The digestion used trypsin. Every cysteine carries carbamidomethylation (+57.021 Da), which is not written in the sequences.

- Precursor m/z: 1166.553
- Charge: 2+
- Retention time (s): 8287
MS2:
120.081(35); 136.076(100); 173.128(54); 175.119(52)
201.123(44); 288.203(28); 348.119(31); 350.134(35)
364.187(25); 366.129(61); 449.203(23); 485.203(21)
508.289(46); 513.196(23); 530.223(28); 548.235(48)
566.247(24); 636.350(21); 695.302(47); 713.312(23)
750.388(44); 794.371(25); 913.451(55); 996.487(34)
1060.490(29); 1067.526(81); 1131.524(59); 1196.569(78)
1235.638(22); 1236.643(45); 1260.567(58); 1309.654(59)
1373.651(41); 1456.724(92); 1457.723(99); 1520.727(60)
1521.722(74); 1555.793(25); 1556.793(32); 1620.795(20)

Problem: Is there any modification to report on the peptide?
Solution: Yep: oxidation on M12.

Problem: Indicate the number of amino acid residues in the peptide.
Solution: Peptide length = 19 residues.

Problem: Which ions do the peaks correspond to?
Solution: 175.12 -> y1 +R; 288.20 -> y2 +I; 508.29 -> y4 +GY; 636.35 -> y5 +Q; 750.39 -> y6 +N; 913.45 -> y7 +Y; 1060.49 -> y8 +M(+15.99); 1131.52 -> y9 +A; 1260.57 -> y10 +E; 1373.65 -> y11 +L; 1520.73 -> y12 +F; 201.12 -> b2 +SI; 364.19 -> b3 +Y; 566.25 -> b5 +SD; 713.31 -> b6 +F; 996.49 -> y8-CH4SO; 1067.53 -> y9-CH4SO; 1196.57 -> y10-CH4SO; 1309.65 -> y11-CH4SO; 1456.72 -> y12-CH4SO; 1555.79 -> y13-CH4SO; 548.24 -> b5-H2O; 695.30 -> b6-H2O; 794.37 -> b7-H2O; 173.13 -> a2; 348.12 -> internal YSD-H2O; 350.13 -> internal SDF; 366.13 -> internal YSD; 449.20 -> internal SDFV; 513.20 -> internal YSDF; 120.08 -> Imm-F; 136.08 -> Imm-Y; 1457.72 -> y12-CH4SO 13C; 1521.72 -> y12 13C; 1556.79 -> y13-CH4SO 13C

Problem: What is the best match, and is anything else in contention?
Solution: SIYSDFVFLEAM(+15.99)YNQGYIR, high

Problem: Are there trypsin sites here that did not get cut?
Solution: Missed sites: 0.

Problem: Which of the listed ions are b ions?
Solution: b2, b3, b5 and b6.

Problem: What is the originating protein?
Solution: NADH dehydrogenase [ubiquinone] 1 alpha subcomplex subunit 10, mitochondrial (Ndufa10, Q99LC3), residues 162 to 180.